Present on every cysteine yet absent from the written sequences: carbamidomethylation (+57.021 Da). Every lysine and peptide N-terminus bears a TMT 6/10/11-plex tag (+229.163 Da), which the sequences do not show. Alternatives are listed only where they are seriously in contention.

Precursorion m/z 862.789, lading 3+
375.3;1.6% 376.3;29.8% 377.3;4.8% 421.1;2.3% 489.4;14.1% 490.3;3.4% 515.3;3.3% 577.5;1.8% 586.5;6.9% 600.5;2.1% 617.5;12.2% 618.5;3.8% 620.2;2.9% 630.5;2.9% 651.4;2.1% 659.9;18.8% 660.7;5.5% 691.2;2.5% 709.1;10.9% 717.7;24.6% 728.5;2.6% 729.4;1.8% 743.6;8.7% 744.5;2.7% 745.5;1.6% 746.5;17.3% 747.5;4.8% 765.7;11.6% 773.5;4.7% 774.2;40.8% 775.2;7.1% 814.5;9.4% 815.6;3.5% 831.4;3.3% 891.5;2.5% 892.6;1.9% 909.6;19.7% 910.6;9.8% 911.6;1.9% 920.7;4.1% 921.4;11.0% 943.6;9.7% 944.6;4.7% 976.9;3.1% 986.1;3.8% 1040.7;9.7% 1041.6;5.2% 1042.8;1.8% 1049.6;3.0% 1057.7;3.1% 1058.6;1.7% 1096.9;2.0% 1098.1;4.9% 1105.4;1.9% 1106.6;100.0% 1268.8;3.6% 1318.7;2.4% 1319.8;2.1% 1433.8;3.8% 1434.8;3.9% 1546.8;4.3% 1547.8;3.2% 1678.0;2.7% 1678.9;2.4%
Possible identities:
* TALDLAENNFDLMYEQLK, probability 0.99
PTMs: only the fixed ones
Backbone bonds with an ion: 15 of 17
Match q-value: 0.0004
Peak labels:
mz,ion
376.3,y1
377.3,y1+i
489.4,y2
490.3,y2+i
515.3,b3
586.5,b9²⁺
600.5,y3-NH3
617.5,y3
618.5,y3+i
630.5,b4
659.9,b10²⁺
717.7,b11²⁺
728.5,y4-H2O
743.6,b5
744.5,b5+i
746.5,y4
747.5,y4+i
765.7,y10²⁺
774.2,b12²⁺
814.5,b6
815.6,b6+i
891.5,y5-H2O
909.6,y5
910.6,y5+i
921.4,b14²⁺
943.6,b7
944.6,b7+i
1040.7,y6
1041.6,y6+i
1049.6,b16²⁺
1057.7,b8
1058.6,b8+i
1268.8,y8
1318.7,b10
1319.8,b10+i
1433.8,b11
1434.8,b11+i
1546.8,b12
1547.8,b12+i
1678.0,b13
1678.9,b13+i

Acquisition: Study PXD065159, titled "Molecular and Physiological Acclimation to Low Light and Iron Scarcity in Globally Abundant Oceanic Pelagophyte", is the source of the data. The sample analysed here came from Pelagomonas calceolata. The sample: strain: CCMP1756; material: cells; medium: Aquil synthetic seawater; mixed conditions: iron replete, deplete and resupply at high and low light, day and night, plus pooled reference; fraction: 9. Protein cleavage by trypsin. For these measurements the instrument was LTQ Orbitrap Velos and fragmentation was done by CID. Low-resolution MS/MS; allow 0.5 m/z on fragment masses.